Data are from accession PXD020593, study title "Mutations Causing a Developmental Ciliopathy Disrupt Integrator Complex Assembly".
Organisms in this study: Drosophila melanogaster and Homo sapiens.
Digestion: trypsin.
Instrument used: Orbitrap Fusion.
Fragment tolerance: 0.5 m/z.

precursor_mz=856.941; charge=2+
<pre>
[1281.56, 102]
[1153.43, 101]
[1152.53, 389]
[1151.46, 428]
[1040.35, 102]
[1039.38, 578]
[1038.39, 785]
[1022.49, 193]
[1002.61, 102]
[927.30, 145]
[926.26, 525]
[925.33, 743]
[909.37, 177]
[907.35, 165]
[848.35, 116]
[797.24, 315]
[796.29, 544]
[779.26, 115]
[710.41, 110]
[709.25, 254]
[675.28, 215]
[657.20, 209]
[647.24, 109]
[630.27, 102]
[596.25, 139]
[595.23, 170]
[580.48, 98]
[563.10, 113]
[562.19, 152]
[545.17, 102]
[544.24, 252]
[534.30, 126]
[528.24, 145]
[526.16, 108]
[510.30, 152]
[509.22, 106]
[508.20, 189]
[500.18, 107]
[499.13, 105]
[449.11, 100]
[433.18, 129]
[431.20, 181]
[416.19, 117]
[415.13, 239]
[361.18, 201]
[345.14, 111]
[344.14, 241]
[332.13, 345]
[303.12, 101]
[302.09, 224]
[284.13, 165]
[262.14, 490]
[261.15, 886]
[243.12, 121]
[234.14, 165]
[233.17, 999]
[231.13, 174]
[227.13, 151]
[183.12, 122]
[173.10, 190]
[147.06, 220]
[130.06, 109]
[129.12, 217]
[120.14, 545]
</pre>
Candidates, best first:
* LFATELLESNSFVDK - confident
Mods: none
Chemical formula: C78H121N17O26
Calculated mass: 1711.8669 Da
Share of listed intensity explained: 70%
Neutral mass: 1711.867 Da
Stretches of unproven order: L1-F2, V13-D14
Assignments: 147.06 (y1), 361.18 (y3), 508.20 (y4), 595.23 (y5), 709.25 (y6), 796.29 (y7), 925.33 (y8), 1038.39 (y9), 1151.46 (y10), 261.15 (b2), 332.13 (b3), 433.18 (b4), 562.19 (b5), 675.28 (b6), 129.12 (y1-H2O), 344.14 (y3-NH3), 779.26 (y7-NH3), 907.35 (y8-H2O), 243.12 (b2-H2O), 415.13 (b4-H2O), 544.24 (b5-H2O), 657.20 (b6-H2O), 233.17 (a2), 534.30 (a5), 647.24 (a6), 120.14 (immonium F), 545.17 (b5-H2O M+1), 710.41 (y6 M+1), 797.24 (y7 M+1), 926.26 (y8 M+1), 1039.38 (y9 M+1), 1152.53 (y10 M+1)